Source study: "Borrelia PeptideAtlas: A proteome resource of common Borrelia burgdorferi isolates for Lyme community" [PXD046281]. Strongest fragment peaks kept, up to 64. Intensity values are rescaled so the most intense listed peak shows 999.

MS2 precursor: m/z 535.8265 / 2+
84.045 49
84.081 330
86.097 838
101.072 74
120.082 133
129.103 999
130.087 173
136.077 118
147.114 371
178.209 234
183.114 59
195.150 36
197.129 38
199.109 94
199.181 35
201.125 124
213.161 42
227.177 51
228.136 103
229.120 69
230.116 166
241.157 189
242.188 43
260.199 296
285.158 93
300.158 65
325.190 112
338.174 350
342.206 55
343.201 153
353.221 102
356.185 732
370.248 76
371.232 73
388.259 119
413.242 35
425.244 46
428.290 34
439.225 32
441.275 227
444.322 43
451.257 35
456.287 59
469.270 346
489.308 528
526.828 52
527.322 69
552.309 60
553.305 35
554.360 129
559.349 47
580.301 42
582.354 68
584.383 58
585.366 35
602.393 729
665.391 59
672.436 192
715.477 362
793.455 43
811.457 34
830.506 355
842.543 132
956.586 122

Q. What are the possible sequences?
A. QVQIVKN[+0.9840]LK
Estimated probability: 90%
Could also be: n/a

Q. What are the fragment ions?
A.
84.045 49 imm Q-NH3
84.081 330 imm K-NH3
86.097 838 imm L/I
101.072 74 a1
120.082 133 unassigned
129.103 999 y1-H2O
130.087 173 y1-NH3
136.077 118 unassigned
147.114 371 y1
178.209 234 unassigned
183.114 59 unassigned
195.150 36 unassigned
197.129 38 unassigned
199.109 94 unassigned
199.181 35 unassigned
201.125 124 int N[+0.9840]L-CO
213.161 42 int IV
227.177 51 unassigned
228.136 103 b2
229.120 69 int N[+0.9840]L
230.116 166 unassigned
241.157 189 unassigned
242.188 43 y2-H2O
260.199 296 y2
285.158 93 unassigned
300.158 65 unassigned
325.190 112 unassigned
338.174 350 unassigned
342.206 55 unassigned
343.201 153 int VKN[+0.9840]
353.221 102 unassigned
356.185 732 unassigned
370.248 76 unassigned
371.232 73 unassigned
388.259 119 unassigned
413.242 35 unassigned
425.244 46 unassigned
428.290 34 unassigned
439.225 32 unassigned
441.275 227 unassigned
444.322 43 unassigned
451.257 35 unassigned
456.287 59 int IVKN[+0.9840]
469.270 346 unassigned
489.308 528 unassigned
526.828 52 precursor-H2O++
527.322 69 precursor-NH3++
552.309 60 unassigned
553.305 35 unassigned
554.360 129 unassigned
559.349 47 unassigned
580.301 42 unassigned
582.354 68 unassigned
584.383 58 unassigned
585.366 35 y5-NH3
602.393 729 y5
665.391 59 unassigned
672.436 192 unassigned
715.477 362 y6
793.455 43 unassigned
811.457 34 unassigned
830.506 355 unassigned
842.543 132 unassigned
956.586 122 unassigned

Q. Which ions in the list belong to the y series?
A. y1, y2, y5 and y6.

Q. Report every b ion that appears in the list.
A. b2.

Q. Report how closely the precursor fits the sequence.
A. Calculation gives m/z 535.8320, hence an error of -10.4 ppm.

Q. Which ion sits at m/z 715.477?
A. Identity of m/z 715.477: y6 - the last 6 residues (IVKNLK), charge 1+.